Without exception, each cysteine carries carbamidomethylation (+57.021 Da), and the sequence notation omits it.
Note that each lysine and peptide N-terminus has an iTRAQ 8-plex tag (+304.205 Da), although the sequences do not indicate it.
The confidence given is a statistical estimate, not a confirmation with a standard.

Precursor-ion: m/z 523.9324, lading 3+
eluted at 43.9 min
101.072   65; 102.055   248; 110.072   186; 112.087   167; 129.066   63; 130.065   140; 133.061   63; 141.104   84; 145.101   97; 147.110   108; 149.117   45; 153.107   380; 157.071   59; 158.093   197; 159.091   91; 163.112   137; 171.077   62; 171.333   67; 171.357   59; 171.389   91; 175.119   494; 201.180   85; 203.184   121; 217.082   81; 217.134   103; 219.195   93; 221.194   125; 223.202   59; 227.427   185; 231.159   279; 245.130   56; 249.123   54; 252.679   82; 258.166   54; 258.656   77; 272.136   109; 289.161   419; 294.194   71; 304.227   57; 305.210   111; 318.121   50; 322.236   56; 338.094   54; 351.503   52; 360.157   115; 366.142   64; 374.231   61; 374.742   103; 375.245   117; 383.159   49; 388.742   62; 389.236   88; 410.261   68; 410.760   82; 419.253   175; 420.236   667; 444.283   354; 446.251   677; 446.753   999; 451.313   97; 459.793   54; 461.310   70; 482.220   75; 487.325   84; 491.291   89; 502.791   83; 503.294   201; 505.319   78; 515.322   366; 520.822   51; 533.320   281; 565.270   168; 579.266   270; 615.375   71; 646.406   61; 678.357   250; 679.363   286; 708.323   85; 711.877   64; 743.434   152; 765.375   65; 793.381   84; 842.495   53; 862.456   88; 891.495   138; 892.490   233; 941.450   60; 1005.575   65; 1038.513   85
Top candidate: DLLTDEPFCR [99%]
Mods: only the fixed ones
Molecular formula: C61[13C]7H108N17[15N]O22S
Theoretical neutral mass: 1568.7811 Da
Error: -3.7 ppm
Bond coverage: 7 of 9
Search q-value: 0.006
Stretches of unproven order: T4-D5, F8-C9
Assigned peaks: 102.055 -> imm. E; 112.087 -> imm. R-NH3; 158.093 -> y1-NH3+; 175.119 -> y1+; 305.210 -> intact tag; 318.121 -> y2-NH3+; 420.236 -> b1+; 482.220 -> y3+; 505.319 -> a2+; 515.322 -> b2-H2O+; 533.320 -> b2+; 579.266 -> y4+; 646.406 -> b3+; 708.323 -> y5+
Likely co-fragmented peptide: RAPFDLFENR (3+, m/z 523.62): 289.161 -> y2+; 565.270 -> y4+; 678.357 -> y5+; 793.381 -> y6+; 891.495 -> b5+

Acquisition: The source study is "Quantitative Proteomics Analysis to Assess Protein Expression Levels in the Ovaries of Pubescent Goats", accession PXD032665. The sample is from Capra hircus. Sample details: strain: Anhui white goat; material: ovary; itraq mix: prepubertal and pubertal ovaries. The digesting enzyme was trypsin. Mass spectrometer used: Q Exactive HF.